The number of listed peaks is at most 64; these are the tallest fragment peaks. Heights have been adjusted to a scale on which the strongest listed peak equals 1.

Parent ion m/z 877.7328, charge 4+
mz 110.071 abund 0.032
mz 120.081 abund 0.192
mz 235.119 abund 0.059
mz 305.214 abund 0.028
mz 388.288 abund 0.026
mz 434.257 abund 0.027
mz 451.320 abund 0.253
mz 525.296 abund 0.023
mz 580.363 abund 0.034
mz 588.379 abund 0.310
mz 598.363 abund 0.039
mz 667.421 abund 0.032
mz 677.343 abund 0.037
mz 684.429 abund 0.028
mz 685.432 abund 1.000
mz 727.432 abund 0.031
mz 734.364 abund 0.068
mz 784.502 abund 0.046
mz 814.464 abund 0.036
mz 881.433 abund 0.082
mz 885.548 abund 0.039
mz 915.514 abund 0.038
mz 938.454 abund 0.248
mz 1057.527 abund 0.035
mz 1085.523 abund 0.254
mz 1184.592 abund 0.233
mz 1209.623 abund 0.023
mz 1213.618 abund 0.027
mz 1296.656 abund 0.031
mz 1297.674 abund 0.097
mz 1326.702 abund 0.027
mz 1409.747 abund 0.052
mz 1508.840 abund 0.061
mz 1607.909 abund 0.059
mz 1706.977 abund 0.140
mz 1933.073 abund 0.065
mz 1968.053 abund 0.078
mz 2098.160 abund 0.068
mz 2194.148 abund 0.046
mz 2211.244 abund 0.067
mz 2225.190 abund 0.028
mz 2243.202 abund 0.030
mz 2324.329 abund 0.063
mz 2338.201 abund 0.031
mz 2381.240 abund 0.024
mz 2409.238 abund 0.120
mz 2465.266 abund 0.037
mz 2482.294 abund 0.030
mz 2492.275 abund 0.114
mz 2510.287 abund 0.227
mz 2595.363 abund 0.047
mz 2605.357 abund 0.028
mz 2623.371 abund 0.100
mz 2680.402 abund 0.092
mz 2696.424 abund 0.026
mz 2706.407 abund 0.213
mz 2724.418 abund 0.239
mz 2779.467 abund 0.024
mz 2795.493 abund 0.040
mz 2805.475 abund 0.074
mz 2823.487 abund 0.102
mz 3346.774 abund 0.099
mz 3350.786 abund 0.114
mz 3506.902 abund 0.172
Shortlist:
  (tmtpro)-ENEGFGFVIISSLNRPESGATITVPHK(tmtpro) (confidence 0.99)
Precursor mass error: +0.1 ppm
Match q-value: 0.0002
Taxon: Rattus norvegicus
Ion assignments: 451.320 y1, 588.379 y2, 685.432 y3, 784.502 y4, 885.548 y5, 2098.160 y17, 2211.244 y18, 2324.329 y19, 434.257 b1, 677.343 b3, 734.364 b4, 881.433 b5, 938.454 b6, 1085.523 b7, 1184.592 b8, 1297.674 b9, 1968.053 b15, 2194.148 b17, 2338.201 b19, 2409.238 b20, 2510.287 b21, 2623.371 b22, 2724.418 b23, 2823.487 b24, 667.421 y3-18, 2492.275 b21-18, 2605.357 b22-18, 2706.407 b23-18, 2805.475 b24-18, 1057.527 a7, 2381.240 a20, 2482.294 a21, 2595.363 a22, 2696.424 a23, 2795.493 a24, 235.119 internal-PH, 110.071 Imm-H, 120.081 Imm-F, 305.214 intact tag

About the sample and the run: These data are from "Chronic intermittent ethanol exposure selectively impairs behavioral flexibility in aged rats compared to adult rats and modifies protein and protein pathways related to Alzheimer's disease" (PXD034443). The biological material was derived from Rattus norvegicus. Recorded for this sample: material: hippocampus; time: aged (70 weeks old at start); tmt mix: ethanol gavage and water gavage rats; fraction: 10. Peptides were generated by digestion with trypsin. MS/MS acquired on Q Exactive HF.